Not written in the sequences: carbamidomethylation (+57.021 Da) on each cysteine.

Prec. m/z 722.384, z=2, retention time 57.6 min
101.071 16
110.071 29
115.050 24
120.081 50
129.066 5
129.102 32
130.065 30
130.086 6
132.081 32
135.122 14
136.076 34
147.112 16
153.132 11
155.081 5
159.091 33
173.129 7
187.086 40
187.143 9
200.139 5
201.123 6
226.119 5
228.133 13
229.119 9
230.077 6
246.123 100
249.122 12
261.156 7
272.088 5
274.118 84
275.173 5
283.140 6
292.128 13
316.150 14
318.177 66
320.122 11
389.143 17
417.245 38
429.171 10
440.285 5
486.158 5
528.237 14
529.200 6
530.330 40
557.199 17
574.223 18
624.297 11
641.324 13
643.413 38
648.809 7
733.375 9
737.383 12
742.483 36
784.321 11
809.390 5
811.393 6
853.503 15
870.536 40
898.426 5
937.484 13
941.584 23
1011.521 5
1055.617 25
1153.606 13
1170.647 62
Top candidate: SWDNAQVLLVGNK, 0.65; SWDNAQVILVGNK, 0.35
The sequence fits with Ile and with Leu.
Labelled peaks (best match): {"y1": 147.11, "y2": 261.16, "y3": 318.18, "y4": 417.25, "y5": 530.33, "y6": 643.41, "y7": 742.48, "y8": 870.54, "y9": 941.58, "y10": 1055.62, "y11": 1170.65, "b2": 274.12, "b3": 389.14, "b5": 574.22, "y1-H2O": 129.10, "y1-NH3": 130.09, "b4-NH3": 486.16, "b5-NH3": 557.20, "b7-NH3": 784.32, "a2": 246.12, "internal QV-CO": 200.14, "internal QV": 228.13, "internal DN": 230.08, "internal DNAQ": 429.17, "Imm-Q": 101.07, "Imm-W": 159.09}

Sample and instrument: The sample derives from Homo sapiens. The sample: strain: HCA2-hTert; material: primary fibroblasts; genotype: ATG7 knockout; treatment: heavy SILAC labeling (13C6 Arg, 13C6 Lys); time: 6 days of labeling; medium: SILAC MEM with 15% dialyzed FBS; setting: confluent quiescent culture. The technique used to fragment the peptides was HCD.